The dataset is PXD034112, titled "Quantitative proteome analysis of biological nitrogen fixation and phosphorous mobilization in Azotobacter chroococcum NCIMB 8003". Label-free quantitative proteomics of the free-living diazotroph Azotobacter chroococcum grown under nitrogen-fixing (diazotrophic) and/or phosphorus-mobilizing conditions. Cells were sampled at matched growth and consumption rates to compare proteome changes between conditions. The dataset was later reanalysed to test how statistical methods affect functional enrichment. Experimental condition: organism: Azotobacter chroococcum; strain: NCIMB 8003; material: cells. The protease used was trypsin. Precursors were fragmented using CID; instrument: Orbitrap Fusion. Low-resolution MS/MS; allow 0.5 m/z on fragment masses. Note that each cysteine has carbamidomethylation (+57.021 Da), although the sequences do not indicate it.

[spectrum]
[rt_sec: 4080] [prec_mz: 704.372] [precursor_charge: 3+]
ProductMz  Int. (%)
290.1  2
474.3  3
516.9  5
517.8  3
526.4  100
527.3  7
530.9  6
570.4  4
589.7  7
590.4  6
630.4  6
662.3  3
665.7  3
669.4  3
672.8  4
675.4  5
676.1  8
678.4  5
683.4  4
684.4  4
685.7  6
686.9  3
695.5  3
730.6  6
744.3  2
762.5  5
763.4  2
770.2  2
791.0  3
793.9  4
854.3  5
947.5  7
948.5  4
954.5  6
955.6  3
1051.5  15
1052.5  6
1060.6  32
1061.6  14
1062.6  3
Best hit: SGKLFEDIGLPPINPQDDR (0.45); or SGKLFEDIGLPPLNPQDDR (0.45)
The I/L forms fit the peaks equally well.
Neutral mass: 2110.094 Da
Fragment matches (top candidate): 290.1 (y2), 474.3 (b9++), 526.4 (y9++), 530.9 (b10++), 630.4 (y5), 662.3 (b6), 684.4 (b13++), 744.3 (y6), 947.5 (b9), 948.5 (b9 iso1), 954.5 (y8), 955.6 (y8 iso1), 1051.5 (y9), 1052.5 (y9 iso1), 1060.6 (b10), 1061.6 (b10 iso1)